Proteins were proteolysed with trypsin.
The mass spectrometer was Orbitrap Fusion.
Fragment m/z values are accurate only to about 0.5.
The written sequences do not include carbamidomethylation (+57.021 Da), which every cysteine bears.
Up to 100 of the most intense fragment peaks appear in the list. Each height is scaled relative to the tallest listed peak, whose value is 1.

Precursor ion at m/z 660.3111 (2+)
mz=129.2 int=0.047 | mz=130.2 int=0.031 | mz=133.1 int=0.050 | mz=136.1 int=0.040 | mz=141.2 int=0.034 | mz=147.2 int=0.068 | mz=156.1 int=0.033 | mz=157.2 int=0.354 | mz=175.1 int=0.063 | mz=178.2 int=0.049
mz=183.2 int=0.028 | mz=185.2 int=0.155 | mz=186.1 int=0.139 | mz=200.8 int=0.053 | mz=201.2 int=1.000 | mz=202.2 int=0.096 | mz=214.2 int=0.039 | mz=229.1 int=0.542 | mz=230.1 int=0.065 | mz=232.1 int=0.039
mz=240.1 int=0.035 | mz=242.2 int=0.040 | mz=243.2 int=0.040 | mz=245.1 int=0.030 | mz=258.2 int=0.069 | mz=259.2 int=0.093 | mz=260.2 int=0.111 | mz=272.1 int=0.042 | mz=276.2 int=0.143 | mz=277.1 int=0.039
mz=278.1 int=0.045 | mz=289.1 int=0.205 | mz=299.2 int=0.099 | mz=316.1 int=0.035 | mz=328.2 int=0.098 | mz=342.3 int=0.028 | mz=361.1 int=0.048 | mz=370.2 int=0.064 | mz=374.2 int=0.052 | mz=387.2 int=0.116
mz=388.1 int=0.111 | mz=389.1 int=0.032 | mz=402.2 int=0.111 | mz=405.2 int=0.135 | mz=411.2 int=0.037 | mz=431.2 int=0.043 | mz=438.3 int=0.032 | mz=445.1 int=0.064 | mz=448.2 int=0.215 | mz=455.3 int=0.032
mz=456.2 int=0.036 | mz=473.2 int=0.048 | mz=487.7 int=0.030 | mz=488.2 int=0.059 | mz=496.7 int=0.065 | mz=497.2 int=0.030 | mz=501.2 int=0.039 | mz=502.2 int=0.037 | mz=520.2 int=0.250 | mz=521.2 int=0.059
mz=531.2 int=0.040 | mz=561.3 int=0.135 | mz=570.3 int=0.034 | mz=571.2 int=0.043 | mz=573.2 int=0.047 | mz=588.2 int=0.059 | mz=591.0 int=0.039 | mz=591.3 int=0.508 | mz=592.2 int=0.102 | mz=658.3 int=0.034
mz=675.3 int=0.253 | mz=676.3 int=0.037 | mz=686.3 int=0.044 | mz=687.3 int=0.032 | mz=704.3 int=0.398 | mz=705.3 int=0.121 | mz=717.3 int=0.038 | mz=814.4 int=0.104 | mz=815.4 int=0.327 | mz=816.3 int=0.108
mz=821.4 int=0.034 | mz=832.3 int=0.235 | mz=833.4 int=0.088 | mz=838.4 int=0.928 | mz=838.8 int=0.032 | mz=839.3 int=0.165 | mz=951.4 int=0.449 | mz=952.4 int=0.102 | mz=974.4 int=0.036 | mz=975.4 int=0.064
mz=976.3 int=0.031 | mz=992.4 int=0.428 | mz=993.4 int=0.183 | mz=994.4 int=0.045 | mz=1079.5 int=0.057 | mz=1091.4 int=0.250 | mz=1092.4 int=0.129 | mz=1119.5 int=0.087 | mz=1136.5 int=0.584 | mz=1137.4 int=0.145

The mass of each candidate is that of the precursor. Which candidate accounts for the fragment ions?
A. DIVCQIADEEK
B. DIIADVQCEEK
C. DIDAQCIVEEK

Option A.

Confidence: confident
Fragment annotation: 201.2 a2+, 229.1 b2+, 591.3 y5+, 992.4 y8+, 704.3 y6+, 815.4 y7-NH3+, 1091.4 y9+, 520.2 y4+, 832.3 y7+, 993.4 y8+ 13C, 276.2 y2+, 405.2 y3+, 1092.4 y9+ 13C, 705.3 y6+ 13C, 387.2 y3-H2O+, 816.3 y7-NH3+ 13C, 814.4 y7-H2O+, 592.2 y5+ 13C, 328.2 b3+, 259.2 y2-NH3+, 833.4 y7+ 13C, 258.2 y2-H2O+, 147.2 y1+, 496.7 y8++, 975.4 y8-NH3+, 521.2 y4+ 13C, 488.2 b4+, 129.2 y1-H2O+, 573.2 y5-H2O+, 686.3 y6-H2O+, 974.4 y8-H2O+, 976.3 y8-NH3+ 13C